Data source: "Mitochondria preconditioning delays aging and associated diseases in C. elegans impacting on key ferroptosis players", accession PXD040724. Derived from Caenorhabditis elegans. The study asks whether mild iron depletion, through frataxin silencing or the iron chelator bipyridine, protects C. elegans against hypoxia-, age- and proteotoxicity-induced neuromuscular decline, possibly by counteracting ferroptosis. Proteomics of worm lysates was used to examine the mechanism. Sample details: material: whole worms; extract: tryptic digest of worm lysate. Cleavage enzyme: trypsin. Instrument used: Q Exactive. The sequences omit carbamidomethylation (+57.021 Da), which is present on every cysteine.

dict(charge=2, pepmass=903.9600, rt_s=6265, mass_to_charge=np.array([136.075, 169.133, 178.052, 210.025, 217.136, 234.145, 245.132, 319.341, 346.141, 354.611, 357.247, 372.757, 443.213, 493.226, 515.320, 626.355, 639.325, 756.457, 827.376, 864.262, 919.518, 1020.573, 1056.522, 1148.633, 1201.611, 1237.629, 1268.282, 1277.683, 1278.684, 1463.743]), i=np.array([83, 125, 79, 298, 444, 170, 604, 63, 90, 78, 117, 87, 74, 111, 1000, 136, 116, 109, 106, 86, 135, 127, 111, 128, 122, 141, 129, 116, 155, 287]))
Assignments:
234.145  y2 +SK
515.320  y5 +PAI
756.457  y7 +LQ
919.518  y8 +Y
1020.573  y9 +T
1148.633  y10 +Q
1277.683  y11 +E
1463.743  y13 +DA
245.132  b2 +IM
626.355  y6-NH3
217.136  a2
346.141  MVD internal
136.075  imm Y
1278.684  y11 isotope
Proposed sequence: IMVDAEQTYLQPAISK, very likely, 90%
Formula: C80H131N19O26S
Calculated monoisotopic mass: 1805.9233 Da
Cleavages seen: 9 of 15
Source protein: Proline dehydrogenase 1, mitochondrial (prdh-1, O45228)
Position in protein: 388-403
Neutral mass: 1805.905 Da
Stretches of unproven order: I1-M2, D4-A5, L10-Q11, P12-I14, S15-K16